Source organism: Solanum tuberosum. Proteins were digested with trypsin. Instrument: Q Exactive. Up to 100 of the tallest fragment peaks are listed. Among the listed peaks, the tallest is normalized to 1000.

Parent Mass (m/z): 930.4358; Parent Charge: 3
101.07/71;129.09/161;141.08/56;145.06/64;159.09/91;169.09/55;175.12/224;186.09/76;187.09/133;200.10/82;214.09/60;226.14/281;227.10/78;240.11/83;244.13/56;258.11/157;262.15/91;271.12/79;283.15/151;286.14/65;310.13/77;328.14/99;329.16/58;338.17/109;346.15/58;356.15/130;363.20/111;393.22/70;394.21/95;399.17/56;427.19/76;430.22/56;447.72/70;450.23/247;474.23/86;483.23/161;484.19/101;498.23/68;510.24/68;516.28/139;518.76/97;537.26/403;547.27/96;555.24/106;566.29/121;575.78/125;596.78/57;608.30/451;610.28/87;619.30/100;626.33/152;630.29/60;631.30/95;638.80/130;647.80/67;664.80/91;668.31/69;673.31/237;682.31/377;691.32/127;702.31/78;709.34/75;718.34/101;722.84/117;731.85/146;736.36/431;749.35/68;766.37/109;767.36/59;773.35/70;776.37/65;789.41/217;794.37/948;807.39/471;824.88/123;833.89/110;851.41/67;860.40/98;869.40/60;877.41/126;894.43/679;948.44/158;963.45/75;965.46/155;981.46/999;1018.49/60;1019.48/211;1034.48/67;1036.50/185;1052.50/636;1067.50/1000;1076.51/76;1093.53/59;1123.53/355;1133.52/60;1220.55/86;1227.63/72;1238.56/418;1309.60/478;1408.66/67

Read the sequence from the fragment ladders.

Converting the precursor at m/z 930.4358 (3+) to neutral mass gives 2788.286 Da.

With water plus a proton (19.018) as the starting point, the y ladder from the C-terminus reads:
y1 175.12: +156.10 = R
y2 262.15: +87.03 = S
y3 363.20: +101.05 = T
y4 450.23: +87.03 = S
y5 537.26: +87.03 = S
y6 608.30: +71.04 = A
y7 736.36: +128.06 = Q
y8 807.39: +71.03 = A
y10 981.46: +174.07 = a gap consistent with S + S
y11 1052.50: +71.04 = A
y12 1123.53: +71.03 = A
y13 1238.56: +115.03 = D
y14 1309.60: +71.04 = A
y15 1408.66: +99.06 = V
Step from the final y ion to the whole peptide (MH+): 1380.63 = a stretch of undetermined residues

The b series goes from the N-terminus, and its starting value is a proton (1.007):
b(n) 766.37: +765.36 = a stretch of undetermined residues
b(n) 894.43: +128.06 = Q
b(n) 965.46: +71.03 = A
b(n) 1036.50: +71.04 = A
b(n) 1093.53: +57.03 = G

Between the cleavages of b 1093.53 and y 1408.66, by the precursor mass: 288.11 = a stretch of undetermined residues

What the steps support is [765.36]QAAG[288.11]VADAA[174.07]AQASSTSR; they leave the rest open.

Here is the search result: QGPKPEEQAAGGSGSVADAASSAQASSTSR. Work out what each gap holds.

QGPKPEE weighs 765.366, for the gap of 765.36.
GSGS weighs 288.107, for the gap of 288.11.
SS weighs 174.064, for the gap of 174.07.
Peptide mass: 2788.286 Da (calculated).

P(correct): 99%
Assigned peaks: 101.07: a1 | 145.06: internal GS | 175.12: y1 | 200.10: internal QA | 262.15: y2 | 363.20: y3 | 393.22: b4-H2O | 394.21: b4-NH3 | 447.72: b8 2+ | 450.23: y4 | 474.23: b9-H2O 2+ | 483.23: b9 2+ | 510.24: b10-NH3 2+ | 518.76: b10 2+ | 537.26: y5 | 547.27: b11 2+ | 555.24: internal PEEQA | 575.78: b12 2+ | 608.30: y6 | 610.28: b13-H2O 2+ | 619.30: b13 2+ | 638.80: b14-H2O 2+ | 647.80: b14 2+ | 682.31: b15-H2O 2+ | 691.32: b15 2+ | 718.34: y7-H2O | 731.85: b16-H2O 2+ | 736.36: y7 | 749.35: b7-NH3 | 766.37: b7 | 767.36: b17-H2O 2+ | 776.37: b17 2+ | 807.39: y8 | 824.88: b18-H2O 2+ | 833.89: b18 2+ | 860.40: b19-H2O 2+ | 869.40: b19 2+ | 877.41: y20 2+ | 894.43: b8 | 948.44: b21 2+ | 963.45: y10-H2O | 965.46: b9 | 981.46: y10 | 1018.49: b10-H2O | 1019.48: b10-NH3 | 1034.48: y11-H2O | 1036.50: b10 | 1052.50: y11 | 1076.51: b11-NH3 | 1093.53: b11 | 1123.53: y12 | 1133.52: b12-NH3 | 1220.55: b13-NH3 | 1238.56: y13 | 1309.60: y14 | 1408.66: y15